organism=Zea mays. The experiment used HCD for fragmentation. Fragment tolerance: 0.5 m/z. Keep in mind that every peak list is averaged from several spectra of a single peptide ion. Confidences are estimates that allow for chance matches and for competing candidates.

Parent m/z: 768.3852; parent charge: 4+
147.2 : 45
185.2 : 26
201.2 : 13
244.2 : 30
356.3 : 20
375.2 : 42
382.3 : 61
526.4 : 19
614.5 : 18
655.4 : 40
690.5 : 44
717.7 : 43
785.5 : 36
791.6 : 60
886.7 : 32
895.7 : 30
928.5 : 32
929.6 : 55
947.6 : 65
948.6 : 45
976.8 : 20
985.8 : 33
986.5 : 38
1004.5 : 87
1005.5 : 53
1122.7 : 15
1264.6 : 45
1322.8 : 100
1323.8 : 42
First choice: MHLTATEYGPYLQNEPSPLHTTTIVEK
Confidence: 99%
Other contenders: none close
Molecular formula: C137H212N34O44S
Matched intensity: 73%
Backbone bonds with an ion: 12 of 26
Residues whose order the peaks leave open: M1-L3, T4-T6, E7-Y8, L12-E15, P16-L19, T22-I24, V25-E26
Peak identities:
147.2 : 45 "y1"
185.2 : 26 "unassigned"
201.2 : 13 "unassigned"
244.2 : 30 "unassigned"
356.3 : 20 "unassigned"
375.2 : 42 "y3"
382.3 : 61 "b3"
526.4 : 19 "a5"
614.5 : 18 "unassigned"
655.4 : 40 "b6"
690.5 : 44 "y6"
717.7 : 43 "unassigned"
785.5 : 36 "unassigned"
791.6 : 60 "y7"
886.7 : 32 "unassigned"
895.7 : 30 "unassigned"
928.5 : 32 "y8"
929.6 : 55 "unassigned"
947.6 : 65 "b8"
948.6 : 45 "b8 isotope"
976.8 : 20 "y17-H2O^2+"
985.8 : 33 "y17^2+"
986.5 : 38 "b9-H2O"
1004.5 : 87 "b9"
1005.5 : 53 "b9 isotope"
1122.7 : 15 "unassigned"
1264.6 : 45 "b11"
1322.8 : 100 "y12"
1323.8 : 42 "y12 isotope"